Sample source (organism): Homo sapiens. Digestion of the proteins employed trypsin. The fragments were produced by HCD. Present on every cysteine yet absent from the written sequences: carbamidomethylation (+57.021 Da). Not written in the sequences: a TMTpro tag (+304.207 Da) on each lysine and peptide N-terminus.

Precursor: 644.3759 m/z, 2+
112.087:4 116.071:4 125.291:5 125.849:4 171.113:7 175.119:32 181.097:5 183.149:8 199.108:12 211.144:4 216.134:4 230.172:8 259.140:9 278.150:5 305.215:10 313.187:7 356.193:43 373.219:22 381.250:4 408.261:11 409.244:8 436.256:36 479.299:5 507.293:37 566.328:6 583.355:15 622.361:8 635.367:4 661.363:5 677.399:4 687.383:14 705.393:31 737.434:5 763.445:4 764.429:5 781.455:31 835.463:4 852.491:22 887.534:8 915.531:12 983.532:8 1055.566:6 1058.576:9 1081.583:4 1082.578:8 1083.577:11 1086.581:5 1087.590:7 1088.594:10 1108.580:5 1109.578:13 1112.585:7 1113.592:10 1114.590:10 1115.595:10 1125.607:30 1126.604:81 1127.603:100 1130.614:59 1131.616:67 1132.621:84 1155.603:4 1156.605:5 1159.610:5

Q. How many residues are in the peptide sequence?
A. Residues: 9.

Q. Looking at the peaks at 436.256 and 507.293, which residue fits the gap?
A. The spacing of 71.037 matches alanine (A), whose residue mass is 71.037.

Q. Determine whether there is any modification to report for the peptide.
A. No, there is none to report.

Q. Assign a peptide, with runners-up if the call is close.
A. MAPTPIPTR
Confidence: confident, 99%

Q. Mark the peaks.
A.
m/z 112.087: Imm-R-NH3
m/z 175.119: y1
m/z 259.140: y2-NH3
m/z 305.215: whole tag
m/z 356.193: y3-NH3
m/z 373.219: y3
m/z 408.261: a1
m/z 409.244: internal-PTPI
m/z 436.256: b1
m/z 479.299: a2
m/z 507.293: b2
m/z 566.328: y5-NH3
m/z 583.355: y5
m/z 635.367: precursor-H2O++
m/z 677.399: a4
m/z 687.383: b4-H2O
m/z 705.393: b4
m/z 763.445: y7-H2O
m/z 764.429: y7-NH3
m/z 781.455: y7
m/z 835.463: y8-NH3
m/z 852.491: y8
m/z 887.534: a6
m/z 915.531: b6

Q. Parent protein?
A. Drebrin (DBN1, Q16643), residues 328 to 336.